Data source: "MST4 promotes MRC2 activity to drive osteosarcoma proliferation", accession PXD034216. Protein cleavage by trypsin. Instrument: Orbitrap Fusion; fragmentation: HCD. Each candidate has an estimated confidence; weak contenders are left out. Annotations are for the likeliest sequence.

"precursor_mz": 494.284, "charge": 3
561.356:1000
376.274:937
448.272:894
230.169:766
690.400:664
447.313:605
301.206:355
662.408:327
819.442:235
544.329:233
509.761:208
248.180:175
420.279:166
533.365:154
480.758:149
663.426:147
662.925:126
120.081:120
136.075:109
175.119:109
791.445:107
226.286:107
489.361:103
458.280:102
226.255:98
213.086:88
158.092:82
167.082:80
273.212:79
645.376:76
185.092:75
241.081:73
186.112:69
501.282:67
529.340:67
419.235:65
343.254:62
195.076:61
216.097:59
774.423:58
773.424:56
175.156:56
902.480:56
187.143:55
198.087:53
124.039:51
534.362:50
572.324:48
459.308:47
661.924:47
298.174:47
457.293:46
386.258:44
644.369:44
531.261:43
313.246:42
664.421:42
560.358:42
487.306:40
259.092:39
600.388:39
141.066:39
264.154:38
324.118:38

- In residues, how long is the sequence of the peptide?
  Peptide length = 9 residues.

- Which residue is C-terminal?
  Lysine [K].

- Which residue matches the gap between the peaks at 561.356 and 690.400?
  Here the gap is 129.044, a match for glutamate (E) with its residue mass of 129.043.

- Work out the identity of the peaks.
  376.274: y1+ +K[TMT6plex]
447.313: y2+ +A
662.408: y4+ +TN
791.445: y5+ +E
301.206: b1+ +[TMT6plex]-A
448.272: b2+ +F
561.356: b3+ +L
690.400: b4+ +E
819.442: b5+ +E
544.329: y3-NH3+
645.376: y4-NH3+
773.424: y5-H2O+
774.423: y5-NH3+
902.480: b6-H2O+
273.212: a1+
420.279: a2+
533.365: a3+
198.087: TN-H2O internal
216.097: TN internal
241.081: EE-H2O internal
259.092: EE internal
120.081: Imm-F
230.169: whole tag

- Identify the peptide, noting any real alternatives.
  [TMT6plex]-AFLEETNAK[TMT6plex] [high]

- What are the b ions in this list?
  b1, b2, b3, b4 and b5.

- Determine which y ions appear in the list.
  y1, y2, y4 and y5.

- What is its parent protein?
  Dedicator of cytokinesis protein 10 (DOCK10, Q96BY6), residues 2079 to 2087.